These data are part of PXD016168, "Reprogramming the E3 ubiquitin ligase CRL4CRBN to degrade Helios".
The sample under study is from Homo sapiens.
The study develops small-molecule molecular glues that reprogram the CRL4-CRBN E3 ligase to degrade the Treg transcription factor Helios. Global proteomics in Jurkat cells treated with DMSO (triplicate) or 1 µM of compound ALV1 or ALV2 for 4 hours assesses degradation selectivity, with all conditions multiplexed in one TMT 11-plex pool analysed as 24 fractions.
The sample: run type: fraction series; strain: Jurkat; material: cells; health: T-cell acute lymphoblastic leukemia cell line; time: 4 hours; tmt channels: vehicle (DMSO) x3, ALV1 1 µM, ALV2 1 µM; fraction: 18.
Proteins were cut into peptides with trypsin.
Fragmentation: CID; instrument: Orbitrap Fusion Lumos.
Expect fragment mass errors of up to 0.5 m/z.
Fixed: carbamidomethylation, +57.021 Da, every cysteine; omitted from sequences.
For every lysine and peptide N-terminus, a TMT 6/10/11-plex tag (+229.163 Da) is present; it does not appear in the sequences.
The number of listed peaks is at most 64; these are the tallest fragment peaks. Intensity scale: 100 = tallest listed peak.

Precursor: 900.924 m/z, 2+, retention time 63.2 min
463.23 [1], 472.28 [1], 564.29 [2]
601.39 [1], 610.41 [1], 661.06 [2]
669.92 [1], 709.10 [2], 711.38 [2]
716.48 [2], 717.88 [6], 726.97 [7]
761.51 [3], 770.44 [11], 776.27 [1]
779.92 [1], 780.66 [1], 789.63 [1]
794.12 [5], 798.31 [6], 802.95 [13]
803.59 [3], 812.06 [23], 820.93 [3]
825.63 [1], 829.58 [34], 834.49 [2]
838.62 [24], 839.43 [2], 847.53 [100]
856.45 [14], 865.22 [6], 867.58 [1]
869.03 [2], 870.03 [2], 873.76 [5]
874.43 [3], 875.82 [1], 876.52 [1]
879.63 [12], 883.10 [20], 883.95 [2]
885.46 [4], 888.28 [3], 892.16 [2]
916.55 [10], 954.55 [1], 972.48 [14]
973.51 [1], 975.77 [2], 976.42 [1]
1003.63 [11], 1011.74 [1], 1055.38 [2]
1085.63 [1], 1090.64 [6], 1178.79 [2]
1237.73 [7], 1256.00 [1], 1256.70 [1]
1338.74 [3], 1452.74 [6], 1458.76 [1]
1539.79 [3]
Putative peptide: LEEDISSSM(ox)TNSTAA
ID confidence: 99%
Modifications: oxidation on M9; Chemical formula: C69[13C]4H122N17[15N]O32S; Share of listed intensity explained: 27%; From protein: Poly(rC)-binding protein 2 (PCBP2, Q15366); Precursor neutral mass: 1799.833 Da; Peptide ends: one end was not made by the enzyme
Identified fragments:
463.23 [1] (?), 472.28 [1] (?), 564.29 [2] (y6)
601.39 [1] (?), 610.41 [1] (?), 661.06 [2] (?)
669.92 [1] (?), 709.10 [2] (?), 711.38 [2] (?)
716.48 [2] (b4), 717.88 [6] (?), 726.97 [7] (?)
761.51 [3] (?), 770.44 [11] (?), 776.27 [1] (?)
779.92 [1] (?), 780.66 [1] (?), 789.63 [1] (?)
794.12 [5] (?), 798.31 [6] (y8), 802.95 [13] (?)
803.59 [3] (?), 812.06 [23] (?), 820.93 [3] (?)
825.63 [1] (?), 829.58 [34] (b5), 834.49 [2] (?)
838.62 [24] (?), 839.43 [2] (?), 847.53 [100] (?)
856.45 [14] (?), 865.22 [6] (?), 867.58 [1] (?)
869.03 [2] (?), 870.03 [2] (?), 873.76 [5] (?)
874.43 [3] (?), 875.82 [1] (?), 876.52 [1] (?)
879.63 [12] (?), 883.10 [20] (?), 883.95 [2] (?)
885.46 [4] (y9), 888.28 [3] (?), 892.16 [2] (precursor-H2O^2)
916.55 [10] (b6), 954.55 [1] (?), 972.48 [14] (y10)
973.51 [1] (y10 M+1), 975.77 [2] (?), 976.42 [1] (?)
1003.63 [11] (b7), 1011.74 [1] (?), 1055.38 [2] (?)
1085.63 [1] (?), 1090.64 [6] (b8), 1178.79 [2] (?)
1237.73 [7] (b9), 1256.00 [1] (?), 1256.70 [1] (?)
1338.74 [3] (b10), 1452.74 [6] (b11), 1458.76 [1] (?)
1539.79 [3] (b12)